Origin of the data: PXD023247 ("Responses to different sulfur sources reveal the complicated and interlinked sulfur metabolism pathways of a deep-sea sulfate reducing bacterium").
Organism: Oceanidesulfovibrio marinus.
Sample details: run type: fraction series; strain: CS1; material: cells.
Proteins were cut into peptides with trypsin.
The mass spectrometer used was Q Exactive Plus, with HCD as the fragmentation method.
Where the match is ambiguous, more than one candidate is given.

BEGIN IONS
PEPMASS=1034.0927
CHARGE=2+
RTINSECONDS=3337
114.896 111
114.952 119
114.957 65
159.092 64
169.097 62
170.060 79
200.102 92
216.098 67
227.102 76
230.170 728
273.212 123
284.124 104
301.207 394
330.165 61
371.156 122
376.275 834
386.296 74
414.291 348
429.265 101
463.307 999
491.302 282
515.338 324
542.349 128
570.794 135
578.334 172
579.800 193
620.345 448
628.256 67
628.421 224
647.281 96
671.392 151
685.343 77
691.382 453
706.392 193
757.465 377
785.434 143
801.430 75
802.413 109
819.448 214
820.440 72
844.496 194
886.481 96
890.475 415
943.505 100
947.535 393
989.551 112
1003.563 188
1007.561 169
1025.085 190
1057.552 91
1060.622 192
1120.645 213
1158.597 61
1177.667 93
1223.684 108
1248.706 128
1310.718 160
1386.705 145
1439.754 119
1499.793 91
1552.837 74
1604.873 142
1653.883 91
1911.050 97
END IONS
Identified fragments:
* 376.275 = y1
* 463.307 = y2
* 578.334 = y3
* 706.392 = y4
* 947.535 = y7
* 1060.622 = y8
* 1223.684 = y9
* 1310.718 = y10
* 1439.754 = y11
* 1552.837 = y12
* 1653.883 = y13
* 301.207 = b1
* 414.291 = b2
* 515.338 = b3
* 628.421 = b4
* 757.465 = b5
* 844.496 = b6
* 1007.561 = b7
* 1120.645 = b8
* 1177.667 = b9
* 1248.706 = b10
* 1604.873 = b13
* 989.551 = b7-H2O
* 273.212 = a1
* 386.296 = a2
* 1025.085 = parent-H2O²⁺
* 330.165 = int LES
* 230.170 = intact tag
Possible identities:
1. (tmt)-ALTLESYLGALQDSK(tmt): 0.99
Molecular formula: C87[13C]8H157N19[15N]2O29; Theoretical neutral mass: 2066.1665 Da; Precursor mass error: +2.1 ppm; Explained intensity: 59%; Backbone bonds with an ion: 14 of 14; Precursor neutral mass: 2066.171 Da; Order taken from the database: none